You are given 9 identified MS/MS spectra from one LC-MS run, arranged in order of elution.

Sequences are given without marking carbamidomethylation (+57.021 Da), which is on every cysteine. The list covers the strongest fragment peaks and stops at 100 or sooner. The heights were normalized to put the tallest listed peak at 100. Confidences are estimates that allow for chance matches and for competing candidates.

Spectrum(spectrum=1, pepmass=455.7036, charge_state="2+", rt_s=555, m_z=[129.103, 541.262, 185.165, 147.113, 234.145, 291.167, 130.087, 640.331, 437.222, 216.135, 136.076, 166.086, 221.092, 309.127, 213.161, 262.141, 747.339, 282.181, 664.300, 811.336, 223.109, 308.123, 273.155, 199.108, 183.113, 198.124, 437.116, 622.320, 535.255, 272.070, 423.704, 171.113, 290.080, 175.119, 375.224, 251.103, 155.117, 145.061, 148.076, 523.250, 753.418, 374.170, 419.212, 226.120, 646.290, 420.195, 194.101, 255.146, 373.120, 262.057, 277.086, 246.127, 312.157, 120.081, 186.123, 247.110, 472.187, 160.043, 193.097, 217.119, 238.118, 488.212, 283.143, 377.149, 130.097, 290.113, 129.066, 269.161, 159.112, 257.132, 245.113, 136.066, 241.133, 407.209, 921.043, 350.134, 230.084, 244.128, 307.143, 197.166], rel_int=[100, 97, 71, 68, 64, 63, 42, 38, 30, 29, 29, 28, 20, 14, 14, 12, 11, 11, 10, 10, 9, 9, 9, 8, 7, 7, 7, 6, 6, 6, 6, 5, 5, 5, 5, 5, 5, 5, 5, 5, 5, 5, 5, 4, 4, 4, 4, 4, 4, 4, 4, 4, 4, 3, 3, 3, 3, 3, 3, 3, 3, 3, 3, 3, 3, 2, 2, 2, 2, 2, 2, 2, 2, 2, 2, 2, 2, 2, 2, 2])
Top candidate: VM[Oxidation]ECIDK
ID confidence: very high, 99%
Theoretical neutral mass: 909.3936 Da | Neutral mass: 909.393 Da
Peak annotations: y1-H2O 129.10, y1-NH3 130.09, y1 147.11, b2-CH4SO 183.11, y2-H2O 244.13, y2-NH3 245.11, b2 247.11, y2 262.14, b3-CH4SO 312.16, y3 375.22, parent-CH4SO(2+) 423.70, b4-CH4SO 472.19, y4 535.26, y5-H2O 646.29, y5 664.30, y6-CH4SO 747.34, y6 811.34

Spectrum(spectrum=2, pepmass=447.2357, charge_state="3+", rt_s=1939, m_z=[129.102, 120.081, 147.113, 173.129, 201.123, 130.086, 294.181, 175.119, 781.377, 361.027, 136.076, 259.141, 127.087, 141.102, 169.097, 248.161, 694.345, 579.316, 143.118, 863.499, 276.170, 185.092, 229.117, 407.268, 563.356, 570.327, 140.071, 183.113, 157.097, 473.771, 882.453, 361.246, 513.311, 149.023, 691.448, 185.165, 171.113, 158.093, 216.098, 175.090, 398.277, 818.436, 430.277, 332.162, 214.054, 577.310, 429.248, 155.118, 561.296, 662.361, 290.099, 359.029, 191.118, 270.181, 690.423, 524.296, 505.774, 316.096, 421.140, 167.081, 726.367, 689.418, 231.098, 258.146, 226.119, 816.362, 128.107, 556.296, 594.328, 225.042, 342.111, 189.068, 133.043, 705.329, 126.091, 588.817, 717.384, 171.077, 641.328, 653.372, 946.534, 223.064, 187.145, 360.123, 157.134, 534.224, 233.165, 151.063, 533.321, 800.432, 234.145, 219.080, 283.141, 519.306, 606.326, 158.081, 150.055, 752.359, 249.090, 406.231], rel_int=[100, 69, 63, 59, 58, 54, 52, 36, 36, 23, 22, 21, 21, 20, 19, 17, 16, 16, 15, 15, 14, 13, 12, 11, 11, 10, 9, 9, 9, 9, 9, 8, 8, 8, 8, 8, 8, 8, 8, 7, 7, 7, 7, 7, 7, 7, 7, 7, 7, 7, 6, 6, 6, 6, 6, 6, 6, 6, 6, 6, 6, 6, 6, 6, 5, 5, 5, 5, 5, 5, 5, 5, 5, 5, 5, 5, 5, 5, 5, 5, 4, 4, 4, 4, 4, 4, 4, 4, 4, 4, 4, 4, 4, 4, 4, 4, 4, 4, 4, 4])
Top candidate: VETM[Oxidation]GDKGVIFK
ID confidence: very high, 99%
Theoretical neutral mass: 1338.6853 Da | Neutral mass: 1338.685 Da
Peak annotations: immonium F 120.08, y1-H2O 129.10, y1-NH3 130.09, y1 147.11, a2 201.12, b2 229.12, int GVI 270.18, y2-H2O 276.17, y2 294.18, int KGVI 398.28, y3 407.27, int TM[Oxidation]GD 421.14, y9-CH4SO(2+) 473.77, y9(2+) 505.77, y10-CH4SO(2+) 524.30, b5 534.22, y10(2+) 556.30, y5 563.36, y6 691.45, b8-H2O 816.36, y8 863.50, y9-CH4SO 946.53

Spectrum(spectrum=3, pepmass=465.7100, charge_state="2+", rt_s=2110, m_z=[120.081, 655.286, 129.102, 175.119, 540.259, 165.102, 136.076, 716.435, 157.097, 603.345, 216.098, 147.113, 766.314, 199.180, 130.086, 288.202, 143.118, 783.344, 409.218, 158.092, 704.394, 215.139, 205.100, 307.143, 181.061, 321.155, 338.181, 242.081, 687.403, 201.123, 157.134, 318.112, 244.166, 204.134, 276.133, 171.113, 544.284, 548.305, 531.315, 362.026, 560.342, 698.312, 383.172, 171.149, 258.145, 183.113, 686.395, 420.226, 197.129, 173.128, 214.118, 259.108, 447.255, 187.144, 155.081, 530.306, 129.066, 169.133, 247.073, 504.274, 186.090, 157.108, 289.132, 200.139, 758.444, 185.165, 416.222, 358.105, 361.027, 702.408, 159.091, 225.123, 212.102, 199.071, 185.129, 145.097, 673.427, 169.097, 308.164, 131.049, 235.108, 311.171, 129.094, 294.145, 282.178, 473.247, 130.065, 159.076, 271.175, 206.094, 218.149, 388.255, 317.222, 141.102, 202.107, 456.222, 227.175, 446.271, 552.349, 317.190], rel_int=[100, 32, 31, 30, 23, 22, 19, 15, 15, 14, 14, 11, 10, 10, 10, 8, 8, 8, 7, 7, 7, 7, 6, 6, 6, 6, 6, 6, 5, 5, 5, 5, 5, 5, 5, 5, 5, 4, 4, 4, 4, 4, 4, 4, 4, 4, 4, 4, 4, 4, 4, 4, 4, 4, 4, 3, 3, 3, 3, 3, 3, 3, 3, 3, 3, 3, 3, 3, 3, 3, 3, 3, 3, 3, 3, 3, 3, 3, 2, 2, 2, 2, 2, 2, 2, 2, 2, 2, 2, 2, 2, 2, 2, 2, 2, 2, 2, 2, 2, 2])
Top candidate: FQDMAYR
ID confidence: very high, 99%
Theoretical neutral mass: 929.4065 Da | Neutral mass: 929.405 Da
Peak annotations: immonium F 120.08, immonium Y 136.08, y1-H2O 157.11, y1-NH3 158.09, y1 175.12, b2-NH3 259.11, b2 276.13, int DMA 318.11, y2-NH3 321.16, y2 338.18, y6-H2O(2+) 383.17, y3 409.22, y4 540.26, y5 655.29, y6-NH3 766.31, y6 783.34

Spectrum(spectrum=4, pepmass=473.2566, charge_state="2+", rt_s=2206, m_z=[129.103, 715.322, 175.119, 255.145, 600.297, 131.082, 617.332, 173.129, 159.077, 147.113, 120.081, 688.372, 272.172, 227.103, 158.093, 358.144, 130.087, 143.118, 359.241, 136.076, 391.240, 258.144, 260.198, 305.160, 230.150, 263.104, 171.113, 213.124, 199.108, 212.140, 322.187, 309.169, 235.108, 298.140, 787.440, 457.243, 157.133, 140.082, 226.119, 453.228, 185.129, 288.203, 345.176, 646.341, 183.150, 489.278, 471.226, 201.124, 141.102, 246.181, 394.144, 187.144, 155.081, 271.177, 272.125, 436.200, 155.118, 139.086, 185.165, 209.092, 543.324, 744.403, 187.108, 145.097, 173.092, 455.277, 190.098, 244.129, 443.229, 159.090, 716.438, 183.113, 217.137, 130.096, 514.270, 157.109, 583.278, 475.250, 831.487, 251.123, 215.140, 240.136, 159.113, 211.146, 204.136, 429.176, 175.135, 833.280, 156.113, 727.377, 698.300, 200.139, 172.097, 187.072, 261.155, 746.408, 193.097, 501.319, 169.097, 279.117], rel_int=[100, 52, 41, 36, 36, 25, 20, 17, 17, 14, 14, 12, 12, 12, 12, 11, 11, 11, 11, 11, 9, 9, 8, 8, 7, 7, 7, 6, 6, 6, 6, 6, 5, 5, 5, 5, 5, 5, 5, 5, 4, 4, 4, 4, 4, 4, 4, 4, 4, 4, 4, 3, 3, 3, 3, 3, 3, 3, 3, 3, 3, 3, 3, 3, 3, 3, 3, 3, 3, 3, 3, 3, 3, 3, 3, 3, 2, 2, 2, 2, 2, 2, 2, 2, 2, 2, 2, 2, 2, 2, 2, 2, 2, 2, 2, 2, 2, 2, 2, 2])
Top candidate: SAVAPEMLK
ID confidence: very high, 98%
Theoretical neutral mass: 944.5001 Da | Neutral mass: 944.499 Da
Peak annotations: y1-H2O 129.10, y1-NH3 130.09, a2 131.08, y1 147.11, b2 159.08, a3 230.15, b3-H2O 240.14, b3 258.14, y2 260.20, int APE 298.14, y5(2+) 309.17, int PEM 358.14, y3 391.24, int PEML 471.23, y5 617.33, y6 688.37, y7 787.44

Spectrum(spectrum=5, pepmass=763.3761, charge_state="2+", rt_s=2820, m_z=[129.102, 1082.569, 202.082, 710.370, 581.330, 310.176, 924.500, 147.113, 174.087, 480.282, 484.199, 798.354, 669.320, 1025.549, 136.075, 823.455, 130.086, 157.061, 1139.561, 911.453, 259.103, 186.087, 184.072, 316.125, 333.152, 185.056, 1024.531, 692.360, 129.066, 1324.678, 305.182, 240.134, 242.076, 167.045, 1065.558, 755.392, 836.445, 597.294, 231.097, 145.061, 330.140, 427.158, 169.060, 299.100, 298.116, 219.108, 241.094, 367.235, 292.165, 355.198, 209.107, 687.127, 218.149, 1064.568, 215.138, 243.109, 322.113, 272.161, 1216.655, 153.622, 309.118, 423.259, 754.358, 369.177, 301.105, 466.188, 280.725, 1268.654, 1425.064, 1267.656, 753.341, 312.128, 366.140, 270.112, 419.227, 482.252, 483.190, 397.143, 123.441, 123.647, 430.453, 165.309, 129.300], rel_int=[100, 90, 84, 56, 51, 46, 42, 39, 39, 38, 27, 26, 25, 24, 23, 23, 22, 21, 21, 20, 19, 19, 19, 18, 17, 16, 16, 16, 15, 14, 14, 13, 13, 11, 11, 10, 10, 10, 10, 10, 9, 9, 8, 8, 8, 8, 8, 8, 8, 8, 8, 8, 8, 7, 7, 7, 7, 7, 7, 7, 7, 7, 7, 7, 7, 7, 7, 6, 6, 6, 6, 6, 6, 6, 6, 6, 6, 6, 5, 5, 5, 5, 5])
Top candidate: NSGGQGTTIETGLYK
ID confidence: very high, 99%
Theoretical neutral mass: 1524.7420 Da | Neutral mass: 1524.738 Da
Peak annotations: y1-H2O 129.10, y1-NH3 130.09, immonium Y 136.08, int SG 145.06, y1 147.11, a2 174.09, b2-H2O 184.07, b2-NH3 185.06, int GQ 186.09, b2 202.08, int TI 215.14, int ET 231.10, b3-H2O 241.09, b3-NH3 242.08, int GGQ 243.11, b3 259.10, int TGL 272.16, y2-H2O 292.17, b4-H2O 298.12, b4-NH3 299.10, y2 310.18, b4 316.13, int SGGQ 330.14, y3 423.26, b5-NH3 427.16, y4 480.28, b6-H2O 483.19, y5 581.33, y6-H2O 692.36, y6 710.37, y7 823.46, y8 924.50, y9 1025.55, y10-H2O 1064.57, y10 1082.57, y12 1267.66, y12 13C 1268.65, y13 1324.68

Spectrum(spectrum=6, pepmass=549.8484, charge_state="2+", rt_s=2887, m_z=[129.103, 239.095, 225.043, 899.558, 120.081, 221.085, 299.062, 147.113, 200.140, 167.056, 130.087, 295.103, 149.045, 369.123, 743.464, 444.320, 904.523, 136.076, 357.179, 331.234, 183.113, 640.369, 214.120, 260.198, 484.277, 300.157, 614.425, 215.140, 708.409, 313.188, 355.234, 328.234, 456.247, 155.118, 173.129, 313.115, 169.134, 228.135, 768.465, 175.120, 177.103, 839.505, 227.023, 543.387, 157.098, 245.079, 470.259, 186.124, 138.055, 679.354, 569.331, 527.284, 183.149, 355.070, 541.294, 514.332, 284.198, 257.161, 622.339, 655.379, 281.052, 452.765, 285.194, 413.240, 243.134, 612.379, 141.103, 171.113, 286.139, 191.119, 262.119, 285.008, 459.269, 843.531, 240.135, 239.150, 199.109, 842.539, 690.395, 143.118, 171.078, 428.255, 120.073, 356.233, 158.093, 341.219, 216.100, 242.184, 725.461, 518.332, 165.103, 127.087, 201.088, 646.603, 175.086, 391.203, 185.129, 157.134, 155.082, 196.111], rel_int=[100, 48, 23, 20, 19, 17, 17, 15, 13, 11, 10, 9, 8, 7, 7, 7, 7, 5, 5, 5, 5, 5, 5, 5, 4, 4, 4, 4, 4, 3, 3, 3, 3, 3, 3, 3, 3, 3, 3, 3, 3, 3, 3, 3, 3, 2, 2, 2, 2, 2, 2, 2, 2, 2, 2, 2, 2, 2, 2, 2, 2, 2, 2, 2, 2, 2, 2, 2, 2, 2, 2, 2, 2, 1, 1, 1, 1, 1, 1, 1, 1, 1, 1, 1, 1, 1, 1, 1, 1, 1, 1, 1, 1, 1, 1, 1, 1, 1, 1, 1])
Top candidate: AKGVEAVLAIK
ID confidence: very high, 99%
Theoretical neutral mass: 1097.6808 Da | Neutral mass: 1097.682 Da
Peak annotations: y1-H2O 129.10, y1-NH3 130.09, y1 147.11, b2-NH3 183.11, b2 200.14, b3-H2O 239.15, b3-NH3 240.14, b3 257.16, y2 260.20, int AVL 284.20, int KGV 285.19, int GVE 286.14, int VEA 300.16, a4 328.23, y3 331.23, int AVLA 355.23, b4 356.23, int GVEA 357.18, int EAVL 413.24, y4 444.32, y10(2+) 514.33, y5 543.39, y6 614.43, b7 655.38, y7-H2O 725.46, y7 743.46, b8 768.47, b9 839.51, y8 842.54, y9 899.56

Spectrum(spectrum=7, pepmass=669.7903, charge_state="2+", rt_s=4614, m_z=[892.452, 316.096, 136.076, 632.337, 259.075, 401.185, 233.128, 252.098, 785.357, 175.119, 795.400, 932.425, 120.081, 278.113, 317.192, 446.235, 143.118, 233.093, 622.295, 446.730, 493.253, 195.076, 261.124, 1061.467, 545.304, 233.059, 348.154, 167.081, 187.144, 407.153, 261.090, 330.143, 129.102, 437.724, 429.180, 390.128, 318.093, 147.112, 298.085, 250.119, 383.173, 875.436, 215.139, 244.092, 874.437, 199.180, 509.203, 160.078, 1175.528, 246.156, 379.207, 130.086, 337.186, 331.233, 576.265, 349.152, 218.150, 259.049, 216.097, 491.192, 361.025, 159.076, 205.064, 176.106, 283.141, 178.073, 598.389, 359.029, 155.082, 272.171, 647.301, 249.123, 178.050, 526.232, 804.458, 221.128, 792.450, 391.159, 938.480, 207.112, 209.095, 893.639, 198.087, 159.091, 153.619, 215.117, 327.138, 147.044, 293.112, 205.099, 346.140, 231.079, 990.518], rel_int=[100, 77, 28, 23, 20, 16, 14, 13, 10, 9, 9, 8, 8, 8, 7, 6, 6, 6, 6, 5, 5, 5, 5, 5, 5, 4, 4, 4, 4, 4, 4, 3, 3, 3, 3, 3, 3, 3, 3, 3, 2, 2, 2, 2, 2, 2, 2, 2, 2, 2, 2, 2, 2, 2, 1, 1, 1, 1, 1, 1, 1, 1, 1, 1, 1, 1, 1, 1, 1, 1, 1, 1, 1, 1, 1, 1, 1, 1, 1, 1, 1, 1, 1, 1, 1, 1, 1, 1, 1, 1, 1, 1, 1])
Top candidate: YNEFYENFGR
ID confidence: very high, 99%
Theoretical neutral mass: 1337.5677 Da | Neutral mass: 1337.566 Da
Peak annotations: immonium F 120.08, immonium Y 136.08, y1 175.12, y2-NH3 215.12, a2 250.12, b2-NH3 261.09, b2 278.11, y3 379.21, b3-NH3 390.13, b3 407.15, y4 493.25, y5 622.30, y6 785.36, y7 932.43, y8 1061.47

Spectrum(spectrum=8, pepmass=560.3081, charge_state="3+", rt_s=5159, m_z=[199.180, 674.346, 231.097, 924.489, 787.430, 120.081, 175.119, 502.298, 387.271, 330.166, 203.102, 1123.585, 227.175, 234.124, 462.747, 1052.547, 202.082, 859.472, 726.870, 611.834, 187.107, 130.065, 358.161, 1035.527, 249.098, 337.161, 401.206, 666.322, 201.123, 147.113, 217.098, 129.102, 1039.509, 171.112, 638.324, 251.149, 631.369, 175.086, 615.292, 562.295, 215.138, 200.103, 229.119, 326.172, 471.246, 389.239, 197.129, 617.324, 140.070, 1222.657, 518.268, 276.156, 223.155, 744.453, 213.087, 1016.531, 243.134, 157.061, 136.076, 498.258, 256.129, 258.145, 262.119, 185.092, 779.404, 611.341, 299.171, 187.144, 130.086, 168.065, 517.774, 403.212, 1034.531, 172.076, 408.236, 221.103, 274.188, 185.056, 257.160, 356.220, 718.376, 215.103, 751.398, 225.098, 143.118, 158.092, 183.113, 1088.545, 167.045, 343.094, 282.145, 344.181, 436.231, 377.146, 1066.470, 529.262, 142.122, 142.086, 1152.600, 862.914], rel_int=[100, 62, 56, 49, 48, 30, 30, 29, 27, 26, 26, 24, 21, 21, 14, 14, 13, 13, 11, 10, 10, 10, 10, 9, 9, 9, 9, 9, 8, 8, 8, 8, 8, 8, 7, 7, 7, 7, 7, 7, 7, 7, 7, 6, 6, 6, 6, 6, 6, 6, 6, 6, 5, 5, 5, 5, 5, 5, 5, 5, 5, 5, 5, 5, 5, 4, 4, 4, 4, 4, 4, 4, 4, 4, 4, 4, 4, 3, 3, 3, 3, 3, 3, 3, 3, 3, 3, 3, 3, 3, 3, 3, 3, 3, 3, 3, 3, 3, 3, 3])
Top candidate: IITEVAQHLGDDIVR
ID confidence: very high, 99%
Theoretical neutral mass: 1677.9050 Da | Neutral mass: 1677.902 Da
Peak annotations: int VA-CO 143.12, y1-NH3 158.09, int VA 171.11, y1 175.12, int IT-CO 187.14, int IT-H2O 197.13, a2 199.18, int AQ 200.10, int EV-CO 201.12, int TE-CO 203.10, int TE-H2O 213.09, int IT 215.14, int HL-CO 223.16, b2 227.18, int EV 229.12, int TE 231.10, int HL 251.15, y2-NH3 257.16, y2 274.19, int VAQ 299.17, int ITE-H2O 326.17, int TEV 330.17, int AQH 337.16, int ITE 344.18, y3 387.27, int VAQH 436.23, y8(2+) 462.75, y4 502.30, y9-H2O(2+) 517.77, y9-NH3(2+) 518.27, y10(2+) 562.30, y11(2+) 611.83, y5 617.32, y6 674.35, y13(2+) 726.87, y7 787.43, y8 924.49, y9-H2O 1034.53, y9-NH3 1035.53, y9 1052.55, y10 1123.59, y11 1222.66

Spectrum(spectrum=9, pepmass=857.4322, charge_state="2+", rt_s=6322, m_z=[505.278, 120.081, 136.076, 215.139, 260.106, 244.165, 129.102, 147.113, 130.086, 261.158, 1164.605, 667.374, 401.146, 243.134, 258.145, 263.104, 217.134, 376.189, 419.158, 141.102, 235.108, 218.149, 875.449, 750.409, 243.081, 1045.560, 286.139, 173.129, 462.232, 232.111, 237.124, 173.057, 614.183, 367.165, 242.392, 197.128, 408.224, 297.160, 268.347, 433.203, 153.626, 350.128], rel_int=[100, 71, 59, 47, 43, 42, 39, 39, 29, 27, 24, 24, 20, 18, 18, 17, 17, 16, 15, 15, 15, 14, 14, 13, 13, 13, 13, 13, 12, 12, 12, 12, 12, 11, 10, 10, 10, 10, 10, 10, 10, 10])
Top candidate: FDSSIGASTVLMPFGGK
ID confidence: high, 90%
Theoretical neutral mass: 1712.8444 Da | Neutral mass: 1712.850 Da
Peak annotations: immonium F 120.08, y1-H2O 129.10, y1-NH3 130.09, y1 147.11, a2 235.11, int SIG 258.15, y3 261.16, b2 263.10, b3 350.13, y4 408.22, b4-H2O 419.16, y5 505.28, y12 1164.61

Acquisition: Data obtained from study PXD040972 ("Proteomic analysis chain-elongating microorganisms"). Proteins were proteolysed with trypsin. Spectra were recorded on Q Exactive using HCD fragmentation.